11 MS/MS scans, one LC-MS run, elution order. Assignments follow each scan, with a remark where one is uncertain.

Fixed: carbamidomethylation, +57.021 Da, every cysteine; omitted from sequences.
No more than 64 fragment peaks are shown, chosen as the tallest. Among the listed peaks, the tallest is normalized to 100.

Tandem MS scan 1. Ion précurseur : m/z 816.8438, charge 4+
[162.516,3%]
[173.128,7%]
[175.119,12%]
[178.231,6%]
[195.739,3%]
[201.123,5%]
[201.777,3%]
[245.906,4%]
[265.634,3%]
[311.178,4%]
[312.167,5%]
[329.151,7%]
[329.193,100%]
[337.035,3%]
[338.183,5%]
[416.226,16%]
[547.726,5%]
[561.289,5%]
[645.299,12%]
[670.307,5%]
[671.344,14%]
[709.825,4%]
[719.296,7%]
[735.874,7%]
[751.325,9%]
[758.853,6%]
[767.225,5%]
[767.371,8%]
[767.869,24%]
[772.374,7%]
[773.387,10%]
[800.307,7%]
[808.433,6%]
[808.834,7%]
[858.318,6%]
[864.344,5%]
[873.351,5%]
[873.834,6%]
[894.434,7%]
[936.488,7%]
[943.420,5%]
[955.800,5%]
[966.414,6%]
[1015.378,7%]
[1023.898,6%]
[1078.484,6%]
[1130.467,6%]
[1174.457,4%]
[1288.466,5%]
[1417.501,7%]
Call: LSLQHTQQNADGQEDGESERNS(ph)DGSGDPGR, probability 50% / LSLQHTQQNADGQEDGES(ph)ERNSDGSGDPGR, probability 35%
Localization is not certain.
Source protein: Carboxyl-terminal PDZ ligand of neuronal nitric oxide synthase protein (Nos1ap, Q9D3A8)
Peaks accounted for for the first candidate: {"a2": 173.128, "y1": 175.119, "b2": 201.123, "y3-NH3": 312.167, "y3": 329.193, "b10++": 561.289, "y7": 645.299, "y15-H3PO4++": 751.325, "y15++": 800.307, "b7": 808.433, "y16-H3PO4++": 808.834, "y17-H3PO4++": 873.351, "b8": 936.488}

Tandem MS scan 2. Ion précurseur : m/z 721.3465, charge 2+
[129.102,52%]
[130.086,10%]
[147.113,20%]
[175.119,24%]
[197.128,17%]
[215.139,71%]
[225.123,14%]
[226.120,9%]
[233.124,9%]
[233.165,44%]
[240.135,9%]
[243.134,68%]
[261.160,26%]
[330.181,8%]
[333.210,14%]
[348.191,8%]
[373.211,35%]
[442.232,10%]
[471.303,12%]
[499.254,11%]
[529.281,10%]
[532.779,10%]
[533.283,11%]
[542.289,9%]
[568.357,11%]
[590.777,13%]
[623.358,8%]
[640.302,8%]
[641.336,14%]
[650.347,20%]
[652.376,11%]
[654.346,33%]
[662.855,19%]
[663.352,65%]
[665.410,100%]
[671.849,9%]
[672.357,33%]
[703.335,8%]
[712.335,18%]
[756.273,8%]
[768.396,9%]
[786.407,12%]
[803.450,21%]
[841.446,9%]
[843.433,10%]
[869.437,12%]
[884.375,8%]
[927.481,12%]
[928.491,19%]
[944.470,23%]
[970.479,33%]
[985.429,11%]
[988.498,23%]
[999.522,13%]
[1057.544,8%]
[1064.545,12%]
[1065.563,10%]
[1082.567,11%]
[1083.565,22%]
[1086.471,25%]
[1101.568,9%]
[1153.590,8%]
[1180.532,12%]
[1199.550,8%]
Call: ELITTKDTS(ph)PEK, probability 90% / ELITTKDT(ph)SPEK, probability 10%
Localization is not certain.
Share of listed intensity explained: 35%
Source protein: Microtubule-associated protein 2 (Map2, P20357)
Residues the ladder does not order: E1-L2, D7-S9, P10-E11
Peaks accounted for for the first candidate: {"y1-H2O": 129.102, "y1-NH3": 130.086, "y1": 147.113, "a2": 215.139, "b2-H2O": 225.123, "b2": 243.134, "y3": 373.211, "y4-H3PO4": 442.232, "prec-H3PO4++": 672.357, "prec-H2O++": 712.335, "y6": 756.273, "y7-H3PO4": 786.407, "y7": 884.375, "y8": 985.429, "y9-H3PO4": 988.498, "y9": 1086.471, "y10-H3PO4": 1101.568, "y10": 1199.550}

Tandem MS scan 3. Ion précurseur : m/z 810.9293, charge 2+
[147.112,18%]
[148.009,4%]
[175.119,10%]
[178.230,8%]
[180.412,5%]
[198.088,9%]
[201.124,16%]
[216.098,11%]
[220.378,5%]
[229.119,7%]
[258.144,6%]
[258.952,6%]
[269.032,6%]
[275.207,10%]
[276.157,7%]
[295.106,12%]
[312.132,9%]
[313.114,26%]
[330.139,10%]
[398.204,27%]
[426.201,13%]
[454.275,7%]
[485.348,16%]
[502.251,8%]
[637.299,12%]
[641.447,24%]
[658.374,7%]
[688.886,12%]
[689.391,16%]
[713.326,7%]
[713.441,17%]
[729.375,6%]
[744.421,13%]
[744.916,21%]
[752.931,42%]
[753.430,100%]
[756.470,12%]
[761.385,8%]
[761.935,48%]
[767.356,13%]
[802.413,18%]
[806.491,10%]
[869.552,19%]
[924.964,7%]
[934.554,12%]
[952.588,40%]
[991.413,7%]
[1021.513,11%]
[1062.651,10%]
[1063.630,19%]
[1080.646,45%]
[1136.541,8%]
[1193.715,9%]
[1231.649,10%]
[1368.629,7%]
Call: QSNIQT(ph)LDRPIKK, probability 99%
Share of listed intensity explained: 47%
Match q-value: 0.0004
Source protein: BTB/POZ domain-containing protein KCTD16 (Kctd16, Q5DTY9)
Residues the ladder does not order: Q1-S2, I4-T6, P10-I11
Peaks accounted for: {"y1": 147.112, "b2-H2O": 198.088, "internal LD-CO": 201.124, "b2": 216.098, "internal LD": 229.119, "y2": 275.207, "internal T(ph)L": 295.106, "b3-H2O": 312.132, "b3-NH3": 313.114, "b3": 330.139, "b4-NH3": 426.201, "y4": 485.348, "y5": 641.447, "b12-H3PO4++": 688.886, "b12-H3PO4++ M+1": 689.391, "y6": 756.470, "prec-H3PO4++": 761.935, "prec-NH3++": 802.413, "y7": 869.552, "y8-H3PO4": 952.588, "y9-H3PO4": 1080.646, "y10-H3PO4": 1193.715}

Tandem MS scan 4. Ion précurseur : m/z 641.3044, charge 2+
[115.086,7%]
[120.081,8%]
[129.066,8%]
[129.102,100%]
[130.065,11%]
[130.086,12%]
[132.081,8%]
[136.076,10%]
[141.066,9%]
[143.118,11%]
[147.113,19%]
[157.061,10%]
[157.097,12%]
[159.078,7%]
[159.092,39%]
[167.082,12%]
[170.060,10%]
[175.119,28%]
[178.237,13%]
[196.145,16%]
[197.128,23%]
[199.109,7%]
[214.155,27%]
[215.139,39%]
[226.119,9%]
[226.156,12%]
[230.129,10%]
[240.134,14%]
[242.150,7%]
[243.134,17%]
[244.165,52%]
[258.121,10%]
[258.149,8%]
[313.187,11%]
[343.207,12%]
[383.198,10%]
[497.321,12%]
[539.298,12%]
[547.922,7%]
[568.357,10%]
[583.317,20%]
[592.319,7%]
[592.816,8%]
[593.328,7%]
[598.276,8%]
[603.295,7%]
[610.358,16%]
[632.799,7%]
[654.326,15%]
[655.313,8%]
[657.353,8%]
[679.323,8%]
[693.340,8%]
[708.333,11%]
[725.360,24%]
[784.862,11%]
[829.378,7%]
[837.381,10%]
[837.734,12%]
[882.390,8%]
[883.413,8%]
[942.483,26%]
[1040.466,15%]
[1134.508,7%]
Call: QIASSSPSLS(ph)PK, probability 75% / QIASSSPS(ph)LSPK, probability 10%
Localization is not certain.
Source protein: Protein TANC1 (Tanc1, Q0VGY8)
Peaks accounted for for the first candidate: {"y1-H2O": 129.102, "y1-NH3": 130.086, "y1": 147.113, "a2": 214.155, "y2-H2O": 226.156, "b2": 242.150, "y2": 244.165, "b3": 313.187, "prec-H3PO4++": 592.319, "prec-H3PO4++ M+1": 592.816, "y6-H3PO4": 610.358, "prec-NH3++": 632.799, "y6": 708.333, "y8": 882.390, "y10-H3PO4": 942.483, "y10": 1040.466}

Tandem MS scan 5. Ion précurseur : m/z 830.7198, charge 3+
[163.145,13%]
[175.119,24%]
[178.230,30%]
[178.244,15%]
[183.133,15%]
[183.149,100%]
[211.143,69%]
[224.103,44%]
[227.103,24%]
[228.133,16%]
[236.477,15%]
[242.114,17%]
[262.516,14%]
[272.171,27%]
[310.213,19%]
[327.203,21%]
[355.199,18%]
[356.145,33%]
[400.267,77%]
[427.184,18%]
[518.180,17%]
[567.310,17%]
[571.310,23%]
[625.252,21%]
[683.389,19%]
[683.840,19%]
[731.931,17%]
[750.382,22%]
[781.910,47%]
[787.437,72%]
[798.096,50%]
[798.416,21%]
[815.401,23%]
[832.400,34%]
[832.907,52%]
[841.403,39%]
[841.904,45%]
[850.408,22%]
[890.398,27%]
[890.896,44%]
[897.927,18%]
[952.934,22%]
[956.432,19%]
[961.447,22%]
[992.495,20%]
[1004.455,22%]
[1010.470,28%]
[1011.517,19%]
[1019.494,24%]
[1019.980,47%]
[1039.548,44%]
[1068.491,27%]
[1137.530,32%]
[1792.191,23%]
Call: GSPIVQEPEEASEPKEESS(ph)PRK, probability 85% / GSPIVQEPEEASEPKEES(ph)SPRK, probability 5%
Localization is not certain.
Share of listed intensity explained: 31%
Source protein: Ankyrin-2 (Ank2, Q8C8R3)
Residues the ladder does not order: G1-P3, V5-E7, P8-S19, P20-K22
Peaks accounted for for the first candidate: {"b3-H2O": 224.103, "b3": 242.114, "internal PIV": 310.213, "a4": 327.203, "b4": 355.199, "internal EPE": 356.145, "y3": 400.267, "internal PEEA": 427.184, "y15-H3PO4++": 841.403, "y15-H3PO4++ M+1": 841.904, "y15++": 890.398, "y15++ M+1": 890.896, "y18-H3PO4++": 1019.494, "y9-H3PO4": 1039.548, "y18++": 1068.491}

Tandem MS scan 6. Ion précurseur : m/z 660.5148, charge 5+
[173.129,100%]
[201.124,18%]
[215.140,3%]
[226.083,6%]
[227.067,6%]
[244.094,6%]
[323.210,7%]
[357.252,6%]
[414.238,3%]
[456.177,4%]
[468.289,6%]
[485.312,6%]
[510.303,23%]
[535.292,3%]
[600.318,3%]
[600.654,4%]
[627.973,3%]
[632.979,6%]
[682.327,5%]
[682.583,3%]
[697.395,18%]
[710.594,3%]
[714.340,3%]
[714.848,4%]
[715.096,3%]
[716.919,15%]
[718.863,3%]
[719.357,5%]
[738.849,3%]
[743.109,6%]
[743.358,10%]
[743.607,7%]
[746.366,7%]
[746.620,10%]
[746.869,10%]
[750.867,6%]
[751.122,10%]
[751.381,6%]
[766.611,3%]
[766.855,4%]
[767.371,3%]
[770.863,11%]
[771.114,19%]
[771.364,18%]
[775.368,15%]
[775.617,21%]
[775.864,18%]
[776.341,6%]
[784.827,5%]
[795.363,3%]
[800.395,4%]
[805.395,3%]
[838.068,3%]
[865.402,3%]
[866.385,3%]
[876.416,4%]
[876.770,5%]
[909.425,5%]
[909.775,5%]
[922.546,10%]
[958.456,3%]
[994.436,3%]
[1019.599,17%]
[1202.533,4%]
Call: SLENETLNKEEDCHS(ph)PTSKPPKPDQPLK, probability 70% / SLENET(ph)LNKEEDCHSPTSKPPKPDQPLK, probability 15%
Localization is not certain.
Source protein: Eukaryotic translation initiation factor 4B (Eif4b, Q8BGD9)
Peaks accounted for for the first candidate: {"a2": 173.129, "b2": 201.124, "internal TL": 215.140, "internal EN-H2O": 226.083, "internal EN": 244.094, "internal KPP": 323.210, "y3": 357.252, "internal PTSK": 414.238, "y4-NH3": 468.289, "y4": 485.312, "y9++": 510.303, "internal PPKPD": 535.292, "y16+++": 632.979, "y6": 697.395, "y18+++": 714.340, "y13++": 716.919, "y21+++": 838.068, "y8": 922.546, "y9": 1019.599}

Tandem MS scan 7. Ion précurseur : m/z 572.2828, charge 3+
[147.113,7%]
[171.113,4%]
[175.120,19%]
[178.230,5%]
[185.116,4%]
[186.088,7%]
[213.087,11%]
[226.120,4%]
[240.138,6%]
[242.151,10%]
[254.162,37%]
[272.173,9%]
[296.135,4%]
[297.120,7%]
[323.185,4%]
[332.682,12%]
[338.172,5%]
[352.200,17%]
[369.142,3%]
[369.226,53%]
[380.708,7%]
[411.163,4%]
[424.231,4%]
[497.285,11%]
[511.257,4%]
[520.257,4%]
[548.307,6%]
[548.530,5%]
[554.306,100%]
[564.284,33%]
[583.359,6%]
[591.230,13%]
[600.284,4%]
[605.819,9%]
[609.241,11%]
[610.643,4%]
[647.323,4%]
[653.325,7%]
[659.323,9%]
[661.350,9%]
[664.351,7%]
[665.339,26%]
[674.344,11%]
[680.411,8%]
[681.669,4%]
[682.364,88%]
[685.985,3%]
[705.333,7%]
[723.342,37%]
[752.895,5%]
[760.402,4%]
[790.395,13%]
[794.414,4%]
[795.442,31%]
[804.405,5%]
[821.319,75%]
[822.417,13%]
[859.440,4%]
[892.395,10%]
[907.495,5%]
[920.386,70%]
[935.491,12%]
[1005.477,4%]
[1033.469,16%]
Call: RPS(ph)TSPDVLQGQPPR, probability 65% / RPSTS(ph)PDVLQGQPPR, probability 20% / RPST(ph)SPDVLQGQPPR, probability 10%
Localization is not certain.
Source protein: Ubiquitin-conjugating enzyme E2 J1 (Ube2j1, Q9JJZ4)
Peaks accounted for for the first candidate: {"y1": 175.120, "y3++": 185.116, "internal QG": 186.088, "internal PD": 213.087, "internal QP": 226.120, "internal LQ": 242.151, "b2": 254.162, "y2": 272.173, "b3-H3PO4": 323.185, "y3-NH3": 352.200, "y3": 369.226, "b7++": 411.163, "b4-H3PO4": 424.231, "y4": 497.285, "b5-H3PO4": 511.257, "y5": 554.306, "b5-H2O": 591.230, "b5": 609.241, "y6-NH3": 665.339, "y6": 682.364, "b7-H3PO4": 723.342, "y7": 795.442, "b7": 821.319, "b8-H3PO4": 822.417, "a8": 892.395, "b8": 920.386, "b9-H3PO4": 935.491, "a9": 1005.477, "b9": 1033.469}

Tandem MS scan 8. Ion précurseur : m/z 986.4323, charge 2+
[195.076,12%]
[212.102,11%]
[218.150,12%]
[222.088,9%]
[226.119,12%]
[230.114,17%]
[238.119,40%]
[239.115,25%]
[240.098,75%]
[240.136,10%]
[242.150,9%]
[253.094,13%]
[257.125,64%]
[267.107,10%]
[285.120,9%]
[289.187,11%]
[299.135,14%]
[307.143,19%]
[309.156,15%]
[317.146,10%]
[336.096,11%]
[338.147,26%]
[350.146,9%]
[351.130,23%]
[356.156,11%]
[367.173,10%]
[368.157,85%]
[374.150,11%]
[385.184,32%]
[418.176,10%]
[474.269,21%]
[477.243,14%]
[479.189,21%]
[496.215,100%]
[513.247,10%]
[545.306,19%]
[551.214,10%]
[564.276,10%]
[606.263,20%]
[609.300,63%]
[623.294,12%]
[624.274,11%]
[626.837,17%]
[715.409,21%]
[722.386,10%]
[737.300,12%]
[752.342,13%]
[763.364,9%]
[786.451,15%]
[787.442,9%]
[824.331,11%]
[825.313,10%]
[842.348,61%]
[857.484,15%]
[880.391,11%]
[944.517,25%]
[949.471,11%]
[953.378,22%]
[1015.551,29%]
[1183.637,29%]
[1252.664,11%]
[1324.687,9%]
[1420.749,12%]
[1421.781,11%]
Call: QSS(ph)APAS(ph)PAASAAGLAGQAAK, probability 80% / QS(ph)SAPAS(ph)PAASAAGLAGQAAK, probability 20%
Localization is not certain.
Source protein: Calcium/calmodulin-dependent protein kinase II gamma (Camk2g, A0A286YCW8)
Peaks accounted for for the first candidate: {"y2": 218.150, "b3-H3PO4": 285.120, "y3": 289.187, "b4-H3PO4": 356.156, "y5": 474.269, "y6": 545.306, "y15-H3PO4++": 626.837, "y8": 715.409, "y9": 786.451, "y10": 857.484, "y11": 944.517, "y12": 1015.551, "y14": 1183.637, "y15-H3PO4": 1252.664, "y17-H3PO4": 1420.749}

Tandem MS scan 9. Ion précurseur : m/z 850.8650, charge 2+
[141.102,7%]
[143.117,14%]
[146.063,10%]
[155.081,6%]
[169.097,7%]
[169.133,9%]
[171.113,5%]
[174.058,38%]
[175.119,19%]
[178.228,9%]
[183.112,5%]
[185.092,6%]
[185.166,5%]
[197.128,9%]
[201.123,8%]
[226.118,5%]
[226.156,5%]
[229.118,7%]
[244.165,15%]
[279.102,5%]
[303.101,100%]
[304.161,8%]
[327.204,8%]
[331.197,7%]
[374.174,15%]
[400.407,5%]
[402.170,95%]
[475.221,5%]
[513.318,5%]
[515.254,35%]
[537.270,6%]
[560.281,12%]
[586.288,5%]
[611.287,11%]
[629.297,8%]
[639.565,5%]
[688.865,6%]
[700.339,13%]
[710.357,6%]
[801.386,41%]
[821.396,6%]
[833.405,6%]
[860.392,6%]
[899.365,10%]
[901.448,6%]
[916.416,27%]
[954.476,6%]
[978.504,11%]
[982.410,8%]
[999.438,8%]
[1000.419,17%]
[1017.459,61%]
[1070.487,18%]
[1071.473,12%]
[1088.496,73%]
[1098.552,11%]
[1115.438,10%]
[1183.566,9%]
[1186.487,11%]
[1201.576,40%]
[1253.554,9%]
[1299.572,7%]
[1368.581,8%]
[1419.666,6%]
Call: (ac)-MEVLATDTAS(ph)QQER, probability 98%
Share of listed intensity explained: 67%
Source protein: Paralemmin-1 (Palm, Q9Z0P4)
Residues the ladder does not order: T6-D7, T8-S10
Peaks accounted for: {"a1": 146.063, "b1": 174.058, "y1": 175.119, "internal EV-CO": 201.123, "internal EV": 229.118, "b2": 303.101, "y2": 304.161, "a3": 374.174, "b3": 402.170, "b4": 515.254, "y4": 560.281, "b5": 586.288, "y5-H3PO4": 629.297, "y6-H3PO4": 700.339, "y7-H3PO4": 801.386, "y7": 899.365, "y8-H3PO4": 916.416, "y9-H3PO4": 1017.459, "y10-H3PO4": 1088.496, "y9": 1115.438, "y10": 1186.487, "y11-H3PO4": 1201.576, "y11": 1299.572}

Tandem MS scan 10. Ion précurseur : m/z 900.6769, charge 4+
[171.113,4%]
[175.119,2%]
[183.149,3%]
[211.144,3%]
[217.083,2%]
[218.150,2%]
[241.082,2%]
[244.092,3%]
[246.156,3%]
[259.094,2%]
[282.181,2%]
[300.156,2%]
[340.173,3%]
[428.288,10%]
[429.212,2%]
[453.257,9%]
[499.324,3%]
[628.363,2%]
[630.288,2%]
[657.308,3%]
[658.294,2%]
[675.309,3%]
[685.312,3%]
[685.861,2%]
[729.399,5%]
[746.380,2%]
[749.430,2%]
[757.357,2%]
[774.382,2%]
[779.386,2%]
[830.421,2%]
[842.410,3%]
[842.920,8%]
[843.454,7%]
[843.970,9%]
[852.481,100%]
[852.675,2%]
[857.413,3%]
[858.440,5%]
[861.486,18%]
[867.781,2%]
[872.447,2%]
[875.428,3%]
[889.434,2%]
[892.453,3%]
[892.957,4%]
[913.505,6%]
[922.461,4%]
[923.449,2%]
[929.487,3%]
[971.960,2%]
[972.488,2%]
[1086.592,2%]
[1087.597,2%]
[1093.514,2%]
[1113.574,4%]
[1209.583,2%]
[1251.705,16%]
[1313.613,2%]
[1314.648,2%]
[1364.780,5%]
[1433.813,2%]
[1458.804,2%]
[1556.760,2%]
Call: VAEFNNVTPLSEEEVTSVKDMS(ph)PSAETEAPLAK, probability 80% / VAEFNNVTPLSEEEVTS(ph)VKDMSPSAETEAPLAK, probability 5%
Localization is not certain.
Source protein: Microtubule-associated protein 4 (Map4, P27546)
Peaks accounted for for the first candidate: {"b2": 171.113, "y2": 218.150, "b3": 300.156, "y4": 428.288, "b4-H2O": 429.212, "y5": 499.324, "y6": 628.363, "b6-H2O": 657.308, "b6-NH3": 658.294, "b6": 675.309, "a7": 746.380, "b7-NH3": 757.357, "b7": 774.382, "b8-H2O": 857.413, "b8": 875.428, "y18-H3PO4++": 922.461, "y9": 929.487, "b9": 972.488, "y11": 1113.574, "y15-H3PO4": 1556.760}

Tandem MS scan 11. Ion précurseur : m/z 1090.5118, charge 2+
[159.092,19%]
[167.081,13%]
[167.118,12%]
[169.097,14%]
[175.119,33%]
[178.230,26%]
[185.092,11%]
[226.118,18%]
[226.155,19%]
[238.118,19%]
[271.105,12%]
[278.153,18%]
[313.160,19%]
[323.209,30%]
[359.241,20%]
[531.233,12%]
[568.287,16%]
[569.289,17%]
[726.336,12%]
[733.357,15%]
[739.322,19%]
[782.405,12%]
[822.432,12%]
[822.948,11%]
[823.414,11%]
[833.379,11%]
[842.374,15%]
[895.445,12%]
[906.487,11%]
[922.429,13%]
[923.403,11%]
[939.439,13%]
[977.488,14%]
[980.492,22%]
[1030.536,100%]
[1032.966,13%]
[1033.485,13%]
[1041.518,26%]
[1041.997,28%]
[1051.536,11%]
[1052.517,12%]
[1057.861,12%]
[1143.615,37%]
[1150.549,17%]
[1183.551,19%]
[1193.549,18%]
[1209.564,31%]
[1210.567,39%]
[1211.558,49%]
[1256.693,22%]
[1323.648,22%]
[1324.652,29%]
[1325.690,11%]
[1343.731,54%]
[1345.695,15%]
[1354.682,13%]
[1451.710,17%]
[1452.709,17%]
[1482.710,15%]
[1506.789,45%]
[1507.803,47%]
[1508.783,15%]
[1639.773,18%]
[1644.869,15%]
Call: S(ph)NSPAHYSLLPSLQMDALR, probability 85% / SNS(ph)PAHYSLLPSLQMDALR, probability 10%
Localization is not certain.
Share of listed intensity explained: 36%
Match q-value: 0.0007
Source protein: Connector enhancer of kinase suppressor of ras 2 (Cnksr2, Q80YA9)
Residues the ladder does not order: S1-S3, P4-A5, P11-L13, Q14-D16, A17-L18
Peaks accounted for for the first candidate: {"y1": 175.119, "b3-H3PO4": 271.105, "y3": 359.241, "y6": 733.357, "b7-H3PO4": 739.322, "y14++": 822.432, "y16++": 906.487, "b9-H3PO4": 939.439, "y9": 1030.536, "prec-H3PO4++": 1041.518, "b10-H3PO4": 1052.517, "y10": 1143.615, "y11": 1256.693, "y12": 1343.731, "y13": 1506.789, "y13 M+1": 1507.803}

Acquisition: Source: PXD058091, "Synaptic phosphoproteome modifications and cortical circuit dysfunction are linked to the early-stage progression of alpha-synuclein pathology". Sample origin: Mus musculus. Mice were injected in the cortex or striatum with mouse alpha-synuclein preformed fibrils (PFFs) or monomeric alpha-synuclein as control to model early synucleinopathy. Phosphoproteomics of sensorimotor cortex homogenates 3 months post-injection compares PFF- versus monomer-injected animals for each injection site. Recorded for this sample: strain: C57; material: sensorimotor cortex homogenate; treatment: monomeric alpha-synuclein (control); time: 3 months post-injection; extract: phosphopeptide enrichment (PolyMAC). The digest was prepared with trypsin. For these measurements the instrument was Orbitrap Fusion Lumos and fragmentation was done by HCD.